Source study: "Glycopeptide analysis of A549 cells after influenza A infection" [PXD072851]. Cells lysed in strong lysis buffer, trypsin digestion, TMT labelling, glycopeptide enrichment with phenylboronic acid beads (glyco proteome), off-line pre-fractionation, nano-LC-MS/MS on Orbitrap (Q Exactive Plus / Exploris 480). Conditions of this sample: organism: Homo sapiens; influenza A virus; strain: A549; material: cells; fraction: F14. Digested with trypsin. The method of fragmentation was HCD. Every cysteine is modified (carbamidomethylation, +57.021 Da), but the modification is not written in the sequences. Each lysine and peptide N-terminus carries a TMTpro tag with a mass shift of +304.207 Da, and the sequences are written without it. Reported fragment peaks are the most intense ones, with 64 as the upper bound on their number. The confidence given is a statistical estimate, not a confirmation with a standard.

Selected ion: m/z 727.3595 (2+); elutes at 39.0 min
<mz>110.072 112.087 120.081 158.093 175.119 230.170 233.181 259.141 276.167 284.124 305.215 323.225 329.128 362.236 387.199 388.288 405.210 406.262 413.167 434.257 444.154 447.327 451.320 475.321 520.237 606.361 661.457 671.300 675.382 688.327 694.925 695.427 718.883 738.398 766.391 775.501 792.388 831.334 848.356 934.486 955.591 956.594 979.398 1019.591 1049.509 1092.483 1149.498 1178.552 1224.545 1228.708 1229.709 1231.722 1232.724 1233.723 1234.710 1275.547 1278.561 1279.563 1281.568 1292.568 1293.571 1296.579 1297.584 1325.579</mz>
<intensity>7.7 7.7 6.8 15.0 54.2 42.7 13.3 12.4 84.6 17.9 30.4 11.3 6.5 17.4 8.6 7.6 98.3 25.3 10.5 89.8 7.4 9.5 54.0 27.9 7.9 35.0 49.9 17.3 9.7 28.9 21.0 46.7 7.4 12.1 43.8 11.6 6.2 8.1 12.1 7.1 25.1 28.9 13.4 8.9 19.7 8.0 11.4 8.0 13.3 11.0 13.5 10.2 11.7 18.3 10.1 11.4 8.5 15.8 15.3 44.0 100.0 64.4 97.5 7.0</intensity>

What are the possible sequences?
1) GLMCPADETR | confident

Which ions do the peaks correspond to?
immonium R-NH3 112.087, y1-NH3 158.093, y1 175.119, y2-NH3 259.141, y2 276.167, PAD internal 284.124, cleaved tag 305.215, CPA internal 329.128, b1 362.236, y3-H2O 387.199, y3 405.210, PADE internal 413.167, CPAD internal 444.154, a2 447.327, b2 475.321, y4 520.237, b3 606.361, y6-NH3 671.300, y6 688.327, a4 738.398, b4 766.391, y7-NH3 831.334, y7 848.356, b6 934.486, y8 979.398, b7 1049.509, y9 1092.483, b8 1178.552

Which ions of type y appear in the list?
y1, y2, y3, y4, y6, y7, y8 and y9.